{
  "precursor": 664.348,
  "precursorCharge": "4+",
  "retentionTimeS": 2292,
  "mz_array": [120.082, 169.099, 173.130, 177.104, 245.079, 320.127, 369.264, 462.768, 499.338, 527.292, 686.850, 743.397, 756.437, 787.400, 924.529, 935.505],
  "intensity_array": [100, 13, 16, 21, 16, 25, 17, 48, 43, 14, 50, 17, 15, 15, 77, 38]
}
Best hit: VLRPPGGGSNFSLGFDEPAEQPVRK (0.90)
Calculated monoisotopic mass: 2653.3612 Da; Bonds covered: 8 of 24; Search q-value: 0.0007; Source protein: Jupiter microtubule associated homolog 1 (Jpt1, P97825); Taxon: Mus musculus; Residues the ladder does not order: V1-R3, P4-N10, F11-S12, G14-D16, P18-A19, E20-Q21, P22-K25
Matched peaks: imm(F) at 120.082; y8 at 924.529; y12^2 at 686.850; y8^2 at 462.768; y4 at 499.338; b10 at 935.505; int. GFD at 320.127; b3 at 369.264; y13^2 at 743.397; int. DE at 245.079; y6 at 756.437; y9^2 at 527.292; int. PA at 169.099

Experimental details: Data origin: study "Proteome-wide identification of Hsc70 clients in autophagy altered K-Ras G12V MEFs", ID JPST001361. Origin (species): Mus musculus. Sample details: strain: mouse embryonic fibroblasts, K-Ras G12V; material: cells; extract: Hsc70 co-immunoprecipitation. Proteins were digested with trypsin. The spectra were recorded on Q Exactive.